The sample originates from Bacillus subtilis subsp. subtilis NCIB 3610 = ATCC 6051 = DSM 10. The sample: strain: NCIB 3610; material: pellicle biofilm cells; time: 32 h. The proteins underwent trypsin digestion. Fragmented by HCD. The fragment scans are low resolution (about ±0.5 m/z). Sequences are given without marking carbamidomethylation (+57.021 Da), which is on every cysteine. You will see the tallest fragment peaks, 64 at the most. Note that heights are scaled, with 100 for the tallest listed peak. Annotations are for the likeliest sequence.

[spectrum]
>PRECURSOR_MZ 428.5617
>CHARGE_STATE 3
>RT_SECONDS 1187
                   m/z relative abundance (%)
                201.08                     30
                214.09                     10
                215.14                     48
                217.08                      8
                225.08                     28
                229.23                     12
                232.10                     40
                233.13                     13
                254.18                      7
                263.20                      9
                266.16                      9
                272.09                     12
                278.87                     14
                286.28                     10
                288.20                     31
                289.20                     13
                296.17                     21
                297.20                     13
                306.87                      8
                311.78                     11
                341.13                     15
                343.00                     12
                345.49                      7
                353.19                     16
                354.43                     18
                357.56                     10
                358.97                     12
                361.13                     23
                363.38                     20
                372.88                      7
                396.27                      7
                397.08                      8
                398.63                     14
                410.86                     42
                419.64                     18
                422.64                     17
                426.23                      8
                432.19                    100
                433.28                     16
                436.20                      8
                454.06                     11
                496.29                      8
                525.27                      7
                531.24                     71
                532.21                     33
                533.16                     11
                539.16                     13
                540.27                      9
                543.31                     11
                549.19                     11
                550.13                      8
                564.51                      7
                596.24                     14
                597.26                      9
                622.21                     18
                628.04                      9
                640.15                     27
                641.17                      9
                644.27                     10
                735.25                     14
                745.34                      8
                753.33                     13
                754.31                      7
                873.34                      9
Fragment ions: y_2 (232.10), y_3 (361.13), y_4 (432.19), y_4 2+ (217.08), y_5 (531.24), y_5 2+ (266.16), y_6 (644.27), y_7 (745.34), y_10 2+ (549.19), b_5 (539.16), b_7 (753.33), y_2-H2O (214.09), b_6-H2O (622.21), b_6-H2O 2+ (311.78), precursor-H2O 3+ (422.64), y_4 iso1 (433.28), y_5 iso1 (532.21), b_7 iso1 (754.31)
Candidate: SVSHQTLVAEGR (prob. 99%)
Molecular formula: C53H90N18O19 | Share of listed intensity explained: 39% | Bond coverage: 7 of 11 | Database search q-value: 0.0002 | Protein's organism: Bacillus subtilis | Stretches of unproven order: S1-V2, S3-Q5, G11-R12